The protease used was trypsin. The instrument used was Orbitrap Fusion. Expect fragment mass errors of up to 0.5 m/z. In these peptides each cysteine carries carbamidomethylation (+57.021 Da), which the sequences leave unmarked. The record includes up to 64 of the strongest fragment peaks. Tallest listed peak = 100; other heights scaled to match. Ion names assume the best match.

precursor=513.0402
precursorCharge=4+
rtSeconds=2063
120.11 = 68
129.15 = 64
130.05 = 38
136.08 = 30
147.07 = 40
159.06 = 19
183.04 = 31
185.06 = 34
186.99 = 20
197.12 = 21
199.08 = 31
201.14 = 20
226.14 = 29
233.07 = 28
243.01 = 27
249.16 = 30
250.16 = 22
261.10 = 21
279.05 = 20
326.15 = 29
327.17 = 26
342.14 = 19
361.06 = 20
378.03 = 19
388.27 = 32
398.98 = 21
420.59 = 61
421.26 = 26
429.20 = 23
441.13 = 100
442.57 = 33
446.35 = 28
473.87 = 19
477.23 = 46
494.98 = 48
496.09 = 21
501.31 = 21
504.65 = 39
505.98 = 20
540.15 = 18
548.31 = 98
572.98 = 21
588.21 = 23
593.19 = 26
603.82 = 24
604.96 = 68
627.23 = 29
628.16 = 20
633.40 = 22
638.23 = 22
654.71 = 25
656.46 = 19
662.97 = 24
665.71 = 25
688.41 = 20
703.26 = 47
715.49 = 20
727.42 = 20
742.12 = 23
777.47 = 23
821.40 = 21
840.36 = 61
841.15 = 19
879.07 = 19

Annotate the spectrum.
- 147.07: y1
- 388.27: y3
- 703.26: y6
- 840.36: y7
- 548.31: y10++
- 604.96: y11++
- 627.23: b6
- 879.07: b17-H2O++

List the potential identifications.
1. LGMPIDDVIAAIHSLDLKK, 99%

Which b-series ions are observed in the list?
b6.

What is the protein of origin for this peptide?
Formin-like protein (Frl, Q9VUC6, Drosophila melanogaster), residues 787 to 805 (shared; other genes: 1).

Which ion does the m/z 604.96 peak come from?
At m/z 604.96: y11++, corresponding to the last 11 residues (IAAIHSLDLKK), charge 2+.

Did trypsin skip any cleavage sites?
Cleavage did not occur after K18; the total is 1.